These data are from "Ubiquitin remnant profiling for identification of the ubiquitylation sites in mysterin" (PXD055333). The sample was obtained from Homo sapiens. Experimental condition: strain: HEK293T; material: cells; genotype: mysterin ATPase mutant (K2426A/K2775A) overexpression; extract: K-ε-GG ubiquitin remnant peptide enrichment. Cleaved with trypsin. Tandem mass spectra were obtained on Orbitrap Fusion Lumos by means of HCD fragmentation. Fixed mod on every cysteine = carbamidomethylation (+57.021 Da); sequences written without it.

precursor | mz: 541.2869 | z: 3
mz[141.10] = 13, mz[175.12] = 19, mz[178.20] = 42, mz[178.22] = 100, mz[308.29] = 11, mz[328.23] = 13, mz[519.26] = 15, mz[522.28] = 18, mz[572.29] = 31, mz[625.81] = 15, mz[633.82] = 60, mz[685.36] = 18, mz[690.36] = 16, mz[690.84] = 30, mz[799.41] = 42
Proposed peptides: {"K[GG]IASATHNIYAYR": "high"}
Modifications: a diglycine remnant of ubiquitin on K1; Monoisotopic mass: 1620.8372 Da; Precursor error: +1.0 ppm; Bond coverage: 7 of 12; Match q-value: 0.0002; Protein: Protein IMPACT (IMPACT, Q9P2X3); Taxon: Homo sapiens; Precursor neutral mass: 1620.839 Da; Order taken from the database: A3-A5, T6-H7, Y10-Y12
Marked peaks: 633.82: y(11)++, 799.41: y(6), 572.29: y(4), 175.12: y(1), 685.36: y(5), 690.36: y(12)++, 519.26: y(8)++, 328.23: a(2)